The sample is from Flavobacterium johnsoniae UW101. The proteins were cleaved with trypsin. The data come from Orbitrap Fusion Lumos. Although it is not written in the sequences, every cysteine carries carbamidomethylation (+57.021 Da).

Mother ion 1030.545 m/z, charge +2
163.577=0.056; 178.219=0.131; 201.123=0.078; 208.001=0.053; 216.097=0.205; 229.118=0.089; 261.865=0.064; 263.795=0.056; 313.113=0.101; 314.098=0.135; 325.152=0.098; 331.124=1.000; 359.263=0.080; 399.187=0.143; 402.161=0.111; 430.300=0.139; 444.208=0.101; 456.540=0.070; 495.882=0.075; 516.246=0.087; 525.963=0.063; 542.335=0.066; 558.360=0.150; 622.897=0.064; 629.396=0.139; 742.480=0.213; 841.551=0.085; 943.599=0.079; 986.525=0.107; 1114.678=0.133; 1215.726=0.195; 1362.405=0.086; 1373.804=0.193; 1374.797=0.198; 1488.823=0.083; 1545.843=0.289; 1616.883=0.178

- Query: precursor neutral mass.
  Take the m/z, subtract 1.00728, multiply what remains by 2, and you get 2059.075 Da.

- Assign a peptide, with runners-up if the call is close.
  * TNDLAGDGTTTATVLAQAIVK [confident]

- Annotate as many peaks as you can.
  201.12 [internal TV] | 216.10 [b2] | 229.12 [internal DL] | 313.11 [b3-H2O] | 314.10 [b3-NH3] | 331.12 [b3] | 359.26 [y3] | 430.30 [y4] | 444.21 [b4] | 558.36 [y5] | 629.40 [y6] | 742.48 [y7] | 841.55 [y8] | 1114.68 [y11] | 1215.73 [y12] | 1373.80 [y14] | 1374.80 [y14 isotope] | 1488.82 [y15] | 1545.84 [y16] | 1616.88 [y17]

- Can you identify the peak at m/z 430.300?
  That peak, m/z 430.300, is y4: the last 4 residues (AIVK), charge 1+.

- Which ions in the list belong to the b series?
  b2, b3 and b4.